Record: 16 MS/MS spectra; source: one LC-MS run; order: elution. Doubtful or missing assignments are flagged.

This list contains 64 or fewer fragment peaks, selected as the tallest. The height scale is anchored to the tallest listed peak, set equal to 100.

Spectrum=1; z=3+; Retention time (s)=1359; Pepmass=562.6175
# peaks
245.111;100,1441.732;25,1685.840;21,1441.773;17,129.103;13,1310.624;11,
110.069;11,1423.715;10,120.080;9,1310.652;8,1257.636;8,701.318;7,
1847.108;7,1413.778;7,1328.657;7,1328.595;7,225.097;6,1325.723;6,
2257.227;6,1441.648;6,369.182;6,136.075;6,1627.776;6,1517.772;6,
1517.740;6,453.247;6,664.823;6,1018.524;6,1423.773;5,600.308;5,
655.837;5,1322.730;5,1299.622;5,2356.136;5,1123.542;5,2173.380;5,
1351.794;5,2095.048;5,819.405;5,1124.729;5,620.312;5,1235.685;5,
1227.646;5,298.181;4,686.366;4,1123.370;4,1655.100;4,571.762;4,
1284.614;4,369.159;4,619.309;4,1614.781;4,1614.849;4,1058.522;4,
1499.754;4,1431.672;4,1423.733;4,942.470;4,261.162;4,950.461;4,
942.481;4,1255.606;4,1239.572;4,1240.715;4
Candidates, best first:
  APSIMKSLM[Oxidation]DHTIPE (0.75)
  APSIM[Oxidation]KSLMDHTIPE (0.15)
Too few site-determining ions to place the modification firmly.
Interpreted peaks under the best match:
245.111: y2
1058.522: y9
1517.740: y13
1614.781: y14
1328.657: b12
664.823: b12++
1441.732: b13
1299.622: y11-H2O
1499.754: y13-H2O
1310.624: b12-H2O
655.837: b12-H2O++
1423.715: b13-H2O
1685.840: p
298.181: int. PSI
110.069: imm. H

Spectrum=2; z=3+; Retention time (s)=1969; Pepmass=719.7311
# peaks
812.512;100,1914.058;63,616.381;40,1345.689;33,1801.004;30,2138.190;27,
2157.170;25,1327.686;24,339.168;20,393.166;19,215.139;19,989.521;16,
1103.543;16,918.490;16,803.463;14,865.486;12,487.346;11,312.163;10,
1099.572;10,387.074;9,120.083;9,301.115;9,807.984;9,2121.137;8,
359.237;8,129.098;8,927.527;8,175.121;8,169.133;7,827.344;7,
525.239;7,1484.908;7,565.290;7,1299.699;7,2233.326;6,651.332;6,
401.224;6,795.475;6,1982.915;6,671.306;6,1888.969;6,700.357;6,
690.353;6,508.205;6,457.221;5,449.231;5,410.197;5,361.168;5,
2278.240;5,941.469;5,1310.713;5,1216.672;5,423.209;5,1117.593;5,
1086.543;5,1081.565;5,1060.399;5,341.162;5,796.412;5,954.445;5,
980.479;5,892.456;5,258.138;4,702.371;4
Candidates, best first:
  ELNADLFRGTLDPVEKALR (0.99)
Mods: none
Monoisotopic mass: 2156.1590 Da
Backbone bonds with an ion: 10 of 18
Interpreted peaks:
175.121: y1
359.237: y3
487.346: y4
616.381: y5
812.512: y7
927.527: y8
807.984: y14++
865.486: y15++
1801.004: y16
1117.593: b10
1345.689: b12
795.475: y7-NH3
339.168: b3-H2O
410.197: b4-H2O
525.239: b5-H2O
941.469: b8-H2O
1099.572: b10-H2O
1327.686: b12-H2O
215.139: a2
2157.170: p
301.115: int. NAD
312.163: int. DPV
120.083: imm. F

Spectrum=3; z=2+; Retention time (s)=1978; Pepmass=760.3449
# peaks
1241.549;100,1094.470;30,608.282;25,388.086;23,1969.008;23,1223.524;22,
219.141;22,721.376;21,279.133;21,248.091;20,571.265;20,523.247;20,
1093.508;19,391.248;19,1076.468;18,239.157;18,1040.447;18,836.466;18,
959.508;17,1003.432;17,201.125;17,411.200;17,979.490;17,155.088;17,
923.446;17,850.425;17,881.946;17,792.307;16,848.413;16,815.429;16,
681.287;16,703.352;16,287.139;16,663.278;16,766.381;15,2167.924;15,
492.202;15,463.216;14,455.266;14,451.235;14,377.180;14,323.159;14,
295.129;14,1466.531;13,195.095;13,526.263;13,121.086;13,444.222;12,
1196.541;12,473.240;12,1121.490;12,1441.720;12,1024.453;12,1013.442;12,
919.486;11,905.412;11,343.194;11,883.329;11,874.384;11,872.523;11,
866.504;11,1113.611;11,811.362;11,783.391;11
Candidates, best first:
  DLGQHGLEEDFM[Oxidation]L (0.90)
Mods: oxidation on M12
Monoisotopic mass: 1518.6661 Da
Backbone bonds with an ion: 5 of 12
Interpreted peaks:
279.133: y2
608.282: b6
721.376: b7
850.425: b8
1094.470: b10
1241.549: b11
848.413: y7-CH4SO
703.352: b7-H2O
1076.468: b10-H2O
1223.524: b11-H2O
201.125: a2

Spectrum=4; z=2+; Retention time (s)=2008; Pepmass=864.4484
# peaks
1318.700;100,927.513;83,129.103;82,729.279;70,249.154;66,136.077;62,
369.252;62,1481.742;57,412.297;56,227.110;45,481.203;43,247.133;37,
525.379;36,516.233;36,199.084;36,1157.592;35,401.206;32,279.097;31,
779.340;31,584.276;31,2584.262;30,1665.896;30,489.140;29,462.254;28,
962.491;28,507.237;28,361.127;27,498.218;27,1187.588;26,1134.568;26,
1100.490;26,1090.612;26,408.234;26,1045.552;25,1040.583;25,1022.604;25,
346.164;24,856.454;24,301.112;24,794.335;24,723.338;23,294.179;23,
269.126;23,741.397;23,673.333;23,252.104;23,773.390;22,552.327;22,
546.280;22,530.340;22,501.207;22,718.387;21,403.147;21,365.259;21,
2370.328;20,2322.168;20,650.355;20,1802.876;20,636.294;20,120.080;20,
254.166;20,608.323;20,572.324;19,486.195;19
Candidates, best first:
  IAKVLGTEDLYDYID (0.90)
Mods: none
Monoisotopic mass: 1726.8665 Da
Backbone bonds with an ion: 6 of 14
Interpreted peaks:
247.133: y2
412.297: b4
525.379: b5
927.513: b9
1040.583: b10
1318.700: b12
1481.742: b13
741.397: b13++
1022.604: b10-H2O
401.206: int. LGTE
403.147: int. GTED
136.077: imm. Y

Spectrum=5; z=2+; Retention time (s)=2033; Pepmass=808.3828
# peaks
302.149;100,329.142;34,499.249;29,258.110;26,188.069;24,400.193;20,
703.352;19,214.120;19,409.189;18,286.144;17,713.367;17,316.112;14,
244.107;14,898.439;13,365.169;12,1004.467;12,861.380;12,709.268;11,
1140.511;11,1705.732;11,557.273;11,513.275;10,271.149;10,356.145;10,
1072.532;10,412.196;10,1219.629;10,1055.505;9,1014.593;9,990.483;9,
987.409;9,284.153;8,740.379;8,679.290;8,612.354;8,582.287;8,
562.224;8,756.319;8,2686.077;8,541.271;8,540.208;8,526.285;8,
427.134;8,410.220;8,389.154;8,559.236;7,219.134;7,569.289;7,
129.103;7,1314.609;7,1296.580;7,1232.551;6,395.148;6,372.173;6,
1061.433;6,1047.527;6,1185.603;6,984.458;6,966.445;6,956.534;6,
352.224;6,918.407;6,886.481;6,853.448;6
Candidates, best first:
  AVDAAAIQDEAMQPW (0.99)
Mods: none
Monoisotopic mass: 1614.7348 Da
Backbone bonds with an ion: 7 of 14
Interpreted peaks:
302.149: y2
286.144: b3
499.249: b6
612.354: b7
740.379: b8
984.458: b10
1055.505: b11
1314.609: b13
412.196: y3-H2O
987.409: y8-NH3
966.445: b10-H2O
1296.580: b13-H2O
214.120: int. AAA
258.110: int. DAA
316.112: int. DEA
329.142: int. DAAA

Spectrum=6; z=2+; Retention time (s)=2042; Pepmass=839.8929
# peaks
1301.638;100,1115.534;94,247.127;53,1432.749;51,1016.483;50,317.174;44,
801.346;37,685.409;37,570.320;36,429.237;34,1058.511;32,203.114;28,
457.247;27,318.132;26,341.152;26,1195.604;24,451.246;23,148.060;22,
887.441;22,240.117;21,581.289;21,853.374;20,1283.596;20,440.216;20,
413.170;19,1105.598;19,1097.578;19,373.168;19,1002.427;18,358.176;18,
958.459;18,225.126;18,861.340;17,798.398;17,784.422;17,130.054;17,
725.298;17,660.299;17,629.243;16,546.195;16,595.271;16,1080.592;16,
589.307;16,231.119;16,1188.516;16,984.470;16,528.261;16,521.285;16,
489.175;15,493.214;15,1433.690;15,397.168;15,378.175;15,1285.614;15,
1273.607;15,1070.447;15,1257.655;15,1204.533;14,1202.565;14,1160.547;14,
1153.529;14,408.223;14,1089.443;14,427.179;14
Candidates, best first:
  DKNVLDSEDVWMVE (0.99)
Mods: none
Monoisotopic mass: 1677.7556 Da
Backbone bonds with an ion: 8 of 13
Interpreted peaks:
148.060: y1
247.127: y2
378.175: y3
358.176: b3
457.247: b4
570.320: b5
1016.483: b9
1115.534: b10
1301.638: b11
130.054: y1-H2O
1204.533: y10-H2O
341.152: b3-NH3
440.216: b4-NH3
1283.596: b11-H2O
1273.607: a11

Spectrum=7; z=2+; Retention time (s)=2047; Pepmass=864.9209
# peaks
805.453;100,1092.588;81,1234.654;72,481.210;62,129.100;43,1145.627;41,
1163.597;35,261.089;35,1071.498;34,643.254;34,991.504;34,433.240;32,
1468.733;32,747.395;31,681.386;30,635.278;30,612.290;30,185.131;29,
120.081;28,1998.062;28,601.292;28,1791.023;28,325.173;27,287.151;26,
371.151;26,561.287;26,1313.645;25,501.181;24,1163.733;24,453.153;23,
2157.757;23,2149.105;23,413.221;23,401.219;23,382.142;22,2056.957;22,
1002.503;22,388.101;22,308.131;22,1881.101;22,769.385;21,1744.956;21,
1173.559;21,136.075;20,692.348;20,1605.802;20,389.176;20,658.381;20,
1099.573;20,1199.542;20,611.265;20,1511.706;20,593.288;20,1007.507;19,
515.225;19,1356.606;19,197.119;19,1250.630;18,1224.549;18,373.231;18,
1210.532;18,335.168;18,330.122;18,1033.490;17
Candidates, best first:
  MESFAATADFREQIL (0.99)
Mods: none
Monoisotopic mass: 1727.8189 Da
Backbone bonds with an ion: 8 of 14
Interpreted peaks:
373.231: y3
658.381: y5
805.453: y6
991.504: y8
1092.588: y9
1163.597: y10
1234.654: y11
1468.733: y13
261.089: b2
1356.606: b12
1145.627: y10-H2O
330.122: b3-H2O
1210.532: b11-NH3
120.081: imm. F

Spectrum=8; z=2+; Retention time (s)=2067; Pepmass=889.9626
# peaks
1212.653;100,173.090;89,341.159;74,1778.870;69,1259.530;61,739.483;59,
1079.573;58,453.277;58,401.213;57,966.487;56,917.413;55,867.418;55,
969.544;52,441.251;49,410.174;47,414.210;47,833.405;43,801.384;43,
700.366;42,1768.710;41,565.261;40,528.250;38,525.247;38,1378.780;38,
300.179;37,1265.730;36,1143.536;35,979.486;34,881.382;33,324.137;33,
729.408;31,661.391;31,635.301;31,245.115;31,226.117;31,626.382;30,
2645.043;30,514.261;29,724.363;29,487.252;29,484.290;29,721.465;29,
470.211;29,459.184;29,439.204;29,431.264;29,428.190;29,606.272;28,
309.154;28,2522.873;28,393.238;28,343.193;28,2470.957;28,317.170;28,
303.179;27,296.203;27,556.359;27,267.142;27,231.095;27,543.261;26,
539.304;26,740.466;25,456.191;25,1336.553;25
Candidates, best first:
  KDPENSPVVLWLNGGPG (0.90)
Mods: none
Monoisotopic mass: 1777.8999 Da
Backbone bonds with an ion: 7 of 16
Interpreted peaks:
173.090: y2
514.261: y6
700.366: y7
470.211: b4
867.418: b8
966.487: b9
1079.573: b10
1378.780: b12
226.117: b2-H2O

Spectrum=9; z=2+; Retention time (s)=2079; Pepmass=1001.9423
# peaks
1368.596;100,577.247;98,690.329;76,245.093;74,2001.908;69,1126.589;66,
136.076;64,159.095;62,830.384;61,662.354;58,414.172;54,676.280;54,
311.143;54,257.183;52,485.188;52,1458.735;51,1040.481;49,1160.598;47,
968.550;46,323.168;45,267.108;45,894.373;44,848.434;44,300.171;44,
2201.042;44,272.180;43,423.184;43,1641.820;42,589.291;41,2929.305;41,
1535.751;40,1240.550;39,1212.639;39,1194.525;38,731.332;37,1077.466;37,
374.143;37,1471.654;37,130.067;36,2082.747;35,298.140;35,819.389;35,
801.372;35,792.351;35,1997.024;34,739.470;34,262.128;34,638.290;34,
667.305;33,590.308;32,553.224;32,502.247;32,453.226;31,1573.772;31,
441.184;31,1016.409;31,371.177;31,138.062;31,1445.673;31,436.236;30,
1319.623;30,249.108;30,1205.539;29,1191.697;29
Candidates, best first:
  YFEHIGTYDNQMEIWG (0.90)
Mods: none
Monoisotopic mass: 2001.8567 Da
Backbone bonds with an ion: 6 of 15
Interpreted peaks:
262.128: y2
311.143: b2
577.247: b4
690.329: b5
1240.550: b10
1368.596: b11
830.384: b7-H2O
676.280: b11-NH3++
502.247: int. QMEI
136.076: imm. Y
159.095: imm. W

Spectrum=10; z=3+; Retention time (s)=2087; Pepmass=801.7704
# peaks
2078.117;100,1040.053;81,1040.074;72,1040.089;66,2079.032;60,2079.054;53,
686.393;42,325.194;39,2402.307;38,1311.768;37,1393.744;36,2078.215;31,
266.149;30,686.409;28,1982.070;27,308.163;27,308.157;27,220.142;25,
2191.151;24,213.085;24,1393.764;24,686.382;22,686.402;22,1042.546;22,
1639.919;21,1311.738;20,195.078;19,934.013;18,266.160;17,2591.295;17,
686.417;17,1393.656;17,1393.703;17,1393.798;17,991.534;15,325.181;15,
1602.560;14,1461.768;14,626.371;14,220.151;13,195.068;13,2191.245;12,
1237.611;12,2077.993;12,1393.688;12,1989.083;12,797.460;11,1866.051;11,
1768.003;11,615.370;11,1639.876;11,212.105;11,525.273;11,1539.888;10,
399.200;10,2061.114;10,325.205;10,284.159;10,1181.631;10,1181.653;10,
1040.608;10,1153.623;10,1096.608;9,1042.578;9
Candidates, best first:
  NPLPDVQVNDLRGALDAQLRQA (0.90)
Mods: none
Monoisotopic mass: 2402.2666 Da
Backbone bonds with an ion: 10 of 21
Interpreted peaks:
615.370: y5
686.393: y6
1042.578: y10
1311.738: y12
1639.876: y15
1768.003: y16
934.013: y17++
1982.070: y18
991.534: y18++
2079.054: y19
1040.053: y19++
1096.608: y20++
212.105: b2
325.181: b3
1181.631: y11-NH3
2061.114: y19-H2O
195.078: b2-NH3
308.163: b3-NH3

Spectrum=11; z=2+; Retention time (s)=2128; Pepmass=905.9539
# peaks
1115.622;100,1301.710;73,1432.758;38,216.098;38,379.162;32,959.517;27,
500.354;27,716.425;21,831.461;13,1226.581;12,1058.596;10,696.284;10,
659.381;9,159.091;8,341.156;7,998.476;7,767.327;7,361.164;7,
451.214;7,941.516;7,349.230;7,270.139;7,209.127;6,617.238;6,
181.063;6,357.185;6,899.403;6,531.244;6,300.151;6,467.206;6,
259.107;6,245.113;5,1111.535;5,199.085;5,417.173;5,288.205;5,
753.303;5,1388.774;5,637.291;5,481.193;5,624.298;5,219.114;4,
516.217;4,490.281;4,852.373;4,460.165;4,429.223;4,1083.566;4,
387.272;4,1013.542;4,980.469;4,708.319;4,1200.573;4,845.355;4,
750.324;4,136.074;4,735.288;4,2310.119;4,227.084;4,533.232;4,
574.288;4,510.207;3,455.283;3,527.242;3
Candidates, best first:
  SQYMWGVQDTDLVLR (0.99)
Mods: none
Monoisotopic mass: 1809.8720 Da
Backbone bonds with an ion: 11 of 14
Interpreted peaks:
288.205: y2
387.272: y3
500.354: y4
716.425: y6
831.461: y7
959.517: y8
1058.596: y9
1115.622: y10
1301.710: y11
1432.758: y12
216.098: b2
379.162: b3
510.207: b4
696.284: b5
753.303: b6
852.373: b7
941.516: y8-H2O
735.288: b6-H2O
460.165: int. QDTD
481.193: int. YMW
136.074: imm. Y
159.091: imm. W

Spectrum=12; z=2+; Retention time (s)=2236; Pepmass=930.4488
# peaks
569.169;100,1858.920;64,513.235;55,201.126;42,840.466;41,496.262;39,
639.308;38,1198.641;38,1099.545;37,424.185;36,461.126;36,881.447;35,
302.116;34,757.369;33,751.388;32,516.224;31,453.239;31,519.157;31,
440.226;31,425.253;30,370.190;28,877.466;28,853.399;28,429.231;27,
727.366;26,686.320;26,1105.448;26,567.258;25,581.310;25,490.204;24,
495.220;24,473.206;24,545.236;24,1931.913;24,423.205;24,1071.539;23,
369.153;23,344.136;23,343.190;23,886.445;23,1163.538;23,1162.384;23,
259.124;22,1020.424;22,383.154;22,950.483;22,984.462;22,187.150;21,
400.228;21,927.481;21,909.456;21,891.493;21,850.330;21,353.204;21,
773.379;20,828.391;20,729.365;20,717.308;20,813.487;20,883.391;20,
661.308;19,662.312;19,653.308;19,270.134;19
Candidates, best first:
  TIQGAANALSGDVWDIDN (0.90)
Mods: none
Monoisotopic mass: 1858.8697 Da
Backbone bonds with an ion: 7 of 17
Interpreted peaks:
1020.424: y9
343.190: b3
400.228: b4
727.366: b8
840.466: b9
927.481: b10
1099.545: b12
1198.641: b13
344.136: y3-NH3
453.239: b5-H2O
639.308: b7-NH3
909.456: b10-H2O
187.150: a2
1071.539: a12

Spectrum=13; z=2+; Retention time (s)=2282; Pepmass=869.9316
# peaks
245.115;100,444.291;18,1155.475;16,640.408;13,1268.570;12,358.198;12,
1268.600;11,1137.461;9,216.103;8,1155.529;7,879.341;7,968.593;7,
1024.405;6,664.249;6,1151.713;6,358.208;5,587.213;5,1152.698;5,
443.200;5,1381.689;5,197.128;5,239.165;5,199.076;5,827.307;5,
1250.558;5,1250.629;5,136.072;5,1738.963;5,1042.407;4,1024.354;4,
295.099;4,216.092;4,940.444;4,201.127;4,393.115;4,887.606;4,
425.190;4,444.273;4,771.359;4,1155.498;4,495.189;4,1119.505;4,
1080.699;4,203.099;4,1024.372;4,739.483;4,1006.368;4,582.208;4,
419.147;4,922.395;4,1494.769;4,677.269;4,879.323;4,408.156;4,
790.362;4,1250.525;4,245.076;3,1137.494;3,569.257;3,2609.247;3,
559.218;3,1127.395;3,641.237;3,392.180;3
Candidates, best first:
  SQSSASSEDYIIILPE (0.90)
Mods: none
Monoisotopic mass: 1737.8309 Da
Backbone bonds with an ion: 7 of 15
Interpreted peaks:
245.115: y2
358.198: y3
216.103: b2
879.341: b9
1042.407: b10
1155.475: b11
1268.570: b12
1381.689: b13
1494.769: b14
199.076: b2-NH3
443.200: b5-H2O
1024.372: b10-H2O
1137.461: b11-H2O
1250.558: b12-H2O
245.076: int. ED
392.180: int. DYI
419.147: int. SSED

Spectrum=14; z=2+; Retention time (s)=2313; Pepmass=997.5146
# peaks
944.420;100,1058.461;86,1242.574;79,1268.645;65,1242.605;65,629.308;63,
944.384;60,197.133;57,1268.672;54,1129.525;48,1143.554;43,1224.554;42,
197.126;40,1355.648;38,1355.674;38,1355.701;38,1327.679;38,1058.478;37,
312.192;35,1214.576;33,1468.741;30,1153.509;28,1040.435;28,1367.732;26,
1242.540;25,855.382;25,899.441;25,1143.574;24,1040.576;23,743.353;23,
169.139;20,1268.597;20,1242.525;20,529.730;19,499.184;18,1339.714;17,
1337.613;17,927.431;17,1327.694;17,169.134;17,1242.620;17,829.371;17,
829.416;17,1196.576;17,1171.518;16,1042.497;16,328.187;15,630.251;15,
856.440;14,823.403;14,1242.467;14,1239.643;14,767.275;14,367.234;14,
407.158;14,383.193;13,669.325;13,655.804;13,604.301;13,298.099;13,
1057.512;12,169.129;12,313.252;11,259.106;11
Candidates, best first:
  EADIREDDNIAIIDVPVP (0.90)
Mods: none
Monoisotopic mass: 1993.0004 Da
Backbone bonds with an ion: 8 of 17
Interpreted peaks:
312.192: y3
829.371: b7
944.384: b8
1058.461: b9
529.730: b9++
1171.518: b10
1242.574: b11
1355.648: b12
1468.741: b13
197.126: y2-H2O
298.099: b3-H2O
1040.435: b9-H2O
1153.509: b10-H2O
1224.554: b11-H2O
1337.613: b12-H2O
669.325: b12-H2O++
1214.576: a11
328.187: int. IDV

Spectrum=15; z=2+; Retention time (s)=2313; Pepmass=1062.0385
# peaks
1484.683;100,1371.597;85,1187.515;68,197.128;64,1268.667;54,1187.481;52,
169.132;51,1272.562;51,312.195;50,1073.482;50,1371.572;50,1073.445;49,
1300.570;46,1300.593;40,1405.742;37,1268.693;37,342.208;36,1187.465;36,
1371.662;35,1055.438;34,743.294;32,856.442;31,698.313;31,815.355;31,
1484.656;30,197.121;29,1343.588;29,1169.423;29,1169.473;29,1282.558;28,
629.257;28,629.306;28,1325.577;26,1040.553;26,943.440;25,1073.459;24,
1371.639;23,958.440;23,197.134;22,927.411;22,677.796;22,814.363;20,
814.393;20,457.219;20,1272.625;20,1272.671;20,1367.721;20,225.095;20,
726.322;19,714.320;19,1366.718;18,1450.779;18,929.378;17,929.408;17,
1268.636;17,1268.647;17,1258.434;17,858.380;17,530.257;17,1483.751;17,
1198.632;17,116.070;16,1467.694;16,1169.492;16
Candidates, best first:
  EEADIREDDNIAIIDVPVP (0.99)
Mods: none
Monoisotopic mass: 2122.0430 Da
Backbone bonds with an ion: 9 of 18
Interpreted peaks:
116.070: y1
312.195: y3
714.320: b6
958.440: b8
1073.445: b9
1187.481: b10
1300.570: b11
1371.597: b12
1484.683: b13
197.128: y2-H2O
1055.438: b9-H2O
1169.473: b10-H2O
1282.558: b11-H2O
677.796: b12-NH3++
1467.694: b13-NH3
1272.562: a11
342.208: int. IID

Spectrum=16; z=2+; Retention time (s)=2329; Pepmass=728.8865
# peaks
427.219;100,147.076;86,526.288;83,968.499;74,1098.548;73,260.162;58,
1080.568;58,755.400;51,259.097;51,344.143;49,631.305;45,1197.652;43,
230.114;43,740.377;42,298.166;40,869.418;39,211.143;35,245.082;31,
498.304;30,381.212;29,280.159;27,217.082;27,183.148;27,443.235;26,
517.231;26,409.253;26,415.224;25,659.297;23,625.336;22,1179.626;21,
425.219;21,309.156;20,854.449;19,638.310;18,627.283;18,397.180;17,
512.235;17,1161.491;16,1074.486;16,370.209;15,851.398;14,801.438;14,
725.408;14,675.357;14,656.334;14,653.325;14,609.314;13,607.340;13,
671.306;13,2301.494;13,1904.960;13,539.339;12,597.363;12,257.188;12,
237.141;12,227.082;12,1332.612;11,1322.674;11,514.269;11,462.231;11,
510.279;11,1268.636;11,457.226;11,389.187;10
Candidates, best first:
  TQPISEVVDEVIQ (0.99)
Mods: none
Monoisotopic mass: 1455.7457 Da
Backbone bonds with an ion: 7 of 12
Interpreted peaks:
147.076: y1
260.162: y2
801.438: y7
230.114: b2
656.334: b6
755.400: b7
854.449: b8
1098.548: b10
309.156: b3-H2O
638.310: b6-H2O
1179.626: b11-H2O
344.143: int. VDE
415.224: int. SEVV
427.219: int. PISE
457.226: int. DEVI
526.288: int. PISEV

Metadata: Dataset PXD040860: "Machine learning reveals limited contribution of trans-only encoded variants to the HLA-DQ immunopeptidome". Species: Homo sapiens. HLA-DQ affinity purification with SPVL3 antibody from cell pellets, acid elution, offline C18 RP-HPLC fractionation at pH 2 (2-min fractions), with iRT peptides added; nanoLC C18 gradient, TripleTOF 5600, positive mode IDA with CID. Experimental condition: run type: fraction series; strain: IHW09063; material: HLA-homozygous B lymphoblastoid cells; medium: RPMI with 15% fetal bovine serum and sodium pyruvate; extract: HLA-DQ-bound peptides (SPVL3 antibody affinity eluate); fraction: RP-HPLC fraction 24. Enzyme field: none; sample not digested. MS instrument: TripleTOF 5600.